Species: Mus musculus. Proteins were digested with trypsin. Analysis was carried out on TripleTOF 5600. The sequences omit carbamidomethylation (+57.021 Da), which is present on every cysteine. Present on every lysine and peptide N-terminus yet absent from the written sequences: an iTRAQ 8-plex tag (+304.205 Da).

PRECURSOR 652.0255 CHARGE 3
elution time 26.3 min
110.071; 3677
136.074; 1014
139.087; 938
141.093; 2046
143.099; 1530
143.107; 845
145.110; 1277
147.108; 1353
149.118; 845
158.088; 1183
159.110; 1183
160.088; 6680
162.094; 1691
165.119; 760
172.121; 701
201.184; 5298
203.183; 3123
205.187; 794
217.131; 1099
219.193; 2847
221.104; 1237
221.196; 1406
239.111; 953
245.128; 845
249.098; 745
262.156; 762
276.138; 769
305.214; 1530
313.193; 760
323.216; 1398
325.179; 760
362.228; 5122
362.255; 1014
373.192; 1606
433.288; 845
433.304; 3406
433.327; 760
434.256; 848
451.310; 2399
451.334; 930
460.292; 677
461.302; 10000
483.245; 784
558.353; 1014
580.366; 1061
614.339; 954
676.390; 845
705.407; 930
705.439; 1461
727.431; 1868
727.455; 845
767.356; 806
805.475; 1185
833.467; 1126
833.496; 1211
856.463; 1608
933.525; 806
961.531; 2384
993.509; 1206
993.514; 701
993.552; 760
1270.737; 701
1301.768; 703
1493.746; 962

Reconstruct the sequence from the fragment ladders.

Neutral mass 1953.055 Da (precursor m/z 652.0255, 3+).

Start at 19.018 (water plus a proton) and follow the y series from the C-terminus:
y1 451.310: +432.292 = K(+304.21)
y2 580.366: +129.056 = E
y3 727.431: +147.065 = F
y4 856.463: +129.032 = E
y5 993.514: +137.051 = H
y ion 1493.746: +500.232 = a gap, not read here
From the final y ion to the full peptide (MH+): 460.32 = a gap consistent with R, after taking off the terminal +304.21

b ladder (N-terminus first), start = proton (1.007):
b1 362.228: +361.221 = G with the terminal +304.21
b2 461.302: +99.074 = V
b3 558.353: +97.051 = P
b4 705.407: +147.054 = F
b6 961.531: +256.124 = a gap consistent with Q + Q

Sequence with mass gaps: GVPF[256.124]HEFEK.

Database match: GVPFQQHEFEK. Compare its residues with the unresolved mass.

256.124 = QQ (calculated 256.117)
Calculated mass 1953.057 Da; observed 1953.055 Da.

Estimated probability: 0.99
Ions assigned: [(451.310, "y1"), (580.366, "y2"), (727.431, "y3"), (856.463, "y4"), (993.514, "y5"), (1493.746, "y9"), (362.228, "b1"), (461.302, "b2"), (558.353, "b3"), (705.407, "b4"), (833.496, "b5"), (961.531, "b6"), (433.304, "a2"), (805.475, "a5"), (110.071, "Imm-H")]